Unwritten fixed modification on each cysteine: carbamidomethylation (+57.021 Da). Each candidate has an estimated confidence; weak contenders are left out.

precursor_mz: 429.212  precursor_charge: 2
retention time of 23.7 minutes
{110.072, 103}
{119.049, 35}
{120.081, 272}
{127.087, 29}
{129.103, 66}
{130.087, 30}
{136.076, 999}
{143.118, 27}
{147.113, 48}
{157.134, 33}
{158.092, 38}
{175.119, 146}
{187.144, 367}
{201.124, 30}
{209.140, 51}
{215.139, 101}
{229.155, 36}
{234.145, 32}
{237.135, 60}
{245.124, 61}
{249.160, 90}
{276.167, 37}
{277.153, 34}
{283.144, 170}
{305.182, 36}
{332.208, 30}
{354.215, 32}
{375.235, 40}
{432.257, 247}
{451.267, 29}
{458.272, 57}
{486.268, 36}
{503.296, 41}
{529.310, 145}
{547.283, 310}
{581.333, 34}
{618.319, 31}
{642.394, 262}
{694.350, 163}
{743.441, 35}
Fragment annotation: immonium F (120.081), immonium Y (136.076), y1-NH3 (158.092), y1 (175.119), internal IS (201.124), y2-NH3 (245.124), a2 (283.144), y3 (375.235), y4 (432.257), y5 (547.283), y6 (694.350)
Best hit: YFDGISR
Estimated probability: 0.99
Modified residues: none
Matched intensity: 56%
Cleavages seen: 5 of 6
Protein: Fibulin-1 (FBLN1, P23142)
Location: 389-395

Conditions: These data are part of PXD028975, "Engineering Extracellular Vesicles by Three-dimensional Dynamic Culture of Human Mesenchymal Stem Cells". Organism: Homo sapiens. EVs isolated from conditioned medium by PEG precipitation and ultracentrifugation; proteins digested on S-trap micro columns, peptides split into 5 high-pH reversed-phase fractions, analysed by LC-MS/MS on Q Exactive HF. Sample conditions: strain: primary bone marrow mesenchymal stem cells; material: extracellular vesicles from conditioned medium; treatment: 3D dynamic aggregate culture; medium: alpha-MEM with 10% EV-depleted fetal bovine serum; extract: PEG precipitation, S-trap digest, high pH reversed-phase fractionation. Proteolysis was carried out with trypsin. The experiment used Q Exactive HF as its mass spectrometer.